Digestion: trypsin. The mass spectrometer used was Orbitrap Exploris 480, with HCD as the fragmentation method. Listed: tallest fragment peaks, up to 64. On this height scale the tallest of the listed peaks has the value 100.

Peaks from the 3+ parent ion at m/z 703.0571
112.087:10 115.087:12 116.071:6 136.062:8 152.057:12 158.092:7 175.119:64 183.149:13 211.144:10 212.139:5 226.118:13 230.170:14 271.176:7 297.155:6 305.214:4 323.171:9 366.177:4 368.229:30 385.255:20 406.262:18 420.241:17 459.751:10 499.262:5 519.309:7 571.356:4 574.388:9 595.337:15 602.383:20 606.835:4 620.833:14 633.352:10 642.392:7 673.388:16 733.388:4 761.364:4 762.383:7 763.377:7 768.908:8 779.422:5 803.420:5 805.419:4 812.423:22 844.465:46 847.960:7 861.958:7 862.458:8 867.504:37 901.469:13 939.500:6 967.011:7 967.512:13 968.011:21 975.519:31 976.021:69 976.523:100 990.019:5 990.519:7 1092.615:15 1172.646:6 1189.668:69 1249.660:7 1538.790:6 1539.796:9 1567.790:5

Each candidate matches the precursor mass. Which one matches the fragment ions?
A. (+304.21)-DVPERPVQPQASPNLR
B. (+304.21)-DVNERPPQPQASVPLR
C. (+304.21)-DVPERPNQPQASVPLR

(+304.21)-DVNERPPQPQASVPLR, labeled B. b and y ions matched: 5 for A, 19 for B and 14 for C.

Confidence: very strong, 99%
Marked peaks:
| m/z | ion |
|---|---|
| 175.119 | y1 |
| 385.255 | y3 |
| 571.356 | y5 |
| 642.392 | y6 |
| 867.504 | y8 |
| 1092.615 | y10 |
| 1189.668 | y11 |
| 595.337 | y11^2+ |
| 673.388 | y12^2+ |
| 844.465 | y15^2+ |
| 420.241 | b1 |
| 519.309 | b2 |
| 633.352 | b3 |
| 459.751 | b5^2+ |
| 620.833 | b8^2+ |
| 733.388 | b10^2+ |
| 768.908 | b11^2+ |
| 812.423 | b12^2+ |
| 861.958 | b13^2+ |
| 158.092 | y1-17 |
| 271.176 | y2-17 |
| 368.229 | y3-17 |
| 1172.646 | y11-17 |
| 901.469 | b5-17 |
| 803.420 | b12-18^2+ |
| 183.149 | internal PL-28 |
| 211.144 | internal PL |
| 226.118 | internal PQ |
| 297.155 | internal PQA |
| 323.171 | internal PPQ |
| 499.262 | internal VNER |
| 112.087 | imm R-17 |
| 305.214 | intact tag |
| 862.458 | b13^2+ isotope |